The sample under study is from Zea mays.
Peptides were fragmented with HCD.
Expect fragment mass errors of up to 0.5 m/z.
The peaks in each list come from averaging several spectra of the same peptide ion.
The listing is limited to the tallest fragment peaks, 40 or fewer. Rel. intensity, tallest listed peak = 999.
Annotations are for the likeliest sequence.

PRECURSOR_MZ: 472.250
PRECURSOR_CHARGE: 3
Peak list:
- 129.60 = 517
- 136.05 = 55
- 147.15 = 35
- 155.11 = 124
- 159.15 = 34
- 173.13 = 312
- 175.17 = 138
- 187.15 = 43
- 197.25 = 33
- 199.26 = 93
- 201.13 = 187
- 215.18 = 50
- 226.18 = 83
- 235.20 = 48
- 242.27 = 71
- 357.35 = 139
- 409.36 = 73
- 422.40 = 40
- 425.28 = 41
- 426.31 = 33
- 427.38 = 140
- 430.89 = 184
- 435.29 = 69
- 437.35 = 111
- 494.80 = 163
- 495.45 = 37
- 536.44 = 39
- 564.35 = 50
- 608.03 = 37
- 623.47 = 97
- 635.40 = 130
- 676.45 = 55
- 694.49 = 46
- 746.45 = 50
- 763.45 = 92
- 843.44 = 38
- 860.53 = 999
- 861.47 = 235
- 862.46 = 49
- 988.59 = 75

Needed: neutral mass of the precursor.
By the relation M = (m/z − 1.00728) × 3, M is 1413.728 Da.

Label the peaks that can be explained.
[(175.17, "y1"), (435.29, "y3"), (564.35, "y4"), (635.40, "y5"), (763.45, "y6"), (860.53, "y7"), (430.89, "y7++"), (988.59, "y8"), (494.80, "y8++"), (608.03, "y10++"), (201.13, "b2"), (427.38, "b4"), (746.45, "y6-NH3"), (843.44, "y7-NH3"), (409.36, "b4-H2O"), (173.13, "a2"), (861.47, "y7 iso1")]

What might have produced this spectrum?
AELLKPQAEMER [confident]

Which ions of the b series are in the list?
b2 and b4.